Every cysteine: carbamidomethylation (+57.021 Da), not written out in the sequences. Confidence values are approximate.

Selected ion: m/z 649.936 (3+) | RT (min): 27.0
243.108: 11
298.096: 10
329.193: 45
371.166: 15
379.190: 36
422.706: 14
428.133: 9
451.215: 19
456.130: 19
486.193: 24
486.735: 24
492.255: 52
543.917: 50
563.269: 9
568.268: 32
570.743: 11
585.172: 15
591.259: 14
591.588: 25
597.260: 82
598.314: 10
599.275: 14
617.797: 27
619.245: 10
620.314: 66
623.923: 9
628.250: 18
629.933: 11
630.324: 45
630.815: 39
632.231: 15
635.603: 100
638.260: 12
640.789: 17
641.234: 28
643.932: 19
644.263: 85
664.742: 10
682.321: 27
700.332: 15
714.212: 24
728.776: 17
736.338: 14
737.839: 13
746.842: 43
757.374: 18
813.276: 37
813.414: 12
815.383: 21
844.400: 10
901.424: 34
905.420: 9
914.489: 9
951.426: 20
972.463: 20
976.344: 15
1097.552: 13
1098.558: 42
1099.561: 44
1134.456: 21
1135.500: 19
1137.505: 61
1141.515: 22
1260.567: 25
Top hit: [+43.0058]-DCHEEVYAGSHQYPGR (confident)
Modifications: carbamylation on the N-terminus; Neutral mass: 1946.786 Da
Assigned peaks: CH internal (298.10) | y3 (329.19) | y6^2 (379.19) | y7^2 (422.71) | a3 (428.13) | y8^2 (451.22) | b3 (456.13) | y9^2 (486.74) | y4 (492.26) | y14^3 (543.92) | y10^2 (568.27) | b4 (585.17) | y15^3 (597.26) | y11^2 (617.80) | y5 (620.31) | prec-18^3 (643.93) | prec-17^3 (644.26) | b11^2 (664.74) | y12^2 (682.32) | b5 (714.21) | b12^2 (728.78) | y13-18^2 (737.84) | y13^2 (746.84) | y6 (757.37) | b6 (813.28) | y7 (844.40) | y8 (901.42) | y9 (972.46) | b7 (976.34)

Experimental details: Sampled organism(s): Homo sapiens. The proteins were cleaved with trypsin. Fragmentation technique: HCD.